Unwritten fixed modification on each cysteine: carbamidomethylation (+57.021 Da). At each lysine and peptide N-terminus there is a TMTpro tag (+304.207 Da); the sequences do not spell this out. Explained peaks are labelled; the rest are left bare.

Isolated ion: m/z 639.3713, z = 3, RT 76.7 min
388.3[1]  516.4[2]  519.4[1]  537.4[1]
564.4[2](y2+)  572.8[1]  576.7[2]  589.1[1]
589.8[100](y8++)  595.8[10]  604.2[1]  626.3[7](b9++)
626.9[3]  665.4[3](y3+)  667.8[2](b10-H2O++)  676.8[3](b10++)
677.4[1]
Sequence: QYAAGELDVTKI (0.90)
Precursor mass error: +0.5 ppm
Share of listed intensity explained: 82%
Backbone bonds with an ion: 3 of 11
Protein: 3-methylmercaptopropionyl-CoA ligase (DmdB) (KY5_3951c, A0A291QB85)
Organism: Streptomyces formicae
Measured neutral mass: 1915.092 Da
Order not fixed by the main ion series: Q1-A4, G5-V9, K11-I12

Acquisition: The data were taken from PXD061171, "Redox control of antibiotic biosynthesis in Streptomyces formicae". The sample was taken from Streptomyces formicae. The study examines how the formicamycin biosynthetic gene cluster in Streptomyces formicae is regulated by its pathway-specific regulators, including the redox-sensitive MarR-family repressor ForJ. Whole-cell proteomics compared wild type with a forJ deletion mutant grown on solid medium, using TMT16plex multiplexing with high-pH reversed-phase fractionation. Conditions of this sample: material: whole-cell biomass; medium: SFM agar; time: 5 days growth. Proteins were subjected to digestion with trypsin. Run on Orbitrap Eclipse, fragmented with CID. Low-resolution MS/MS; allow 0.5 m/z on fragment masses.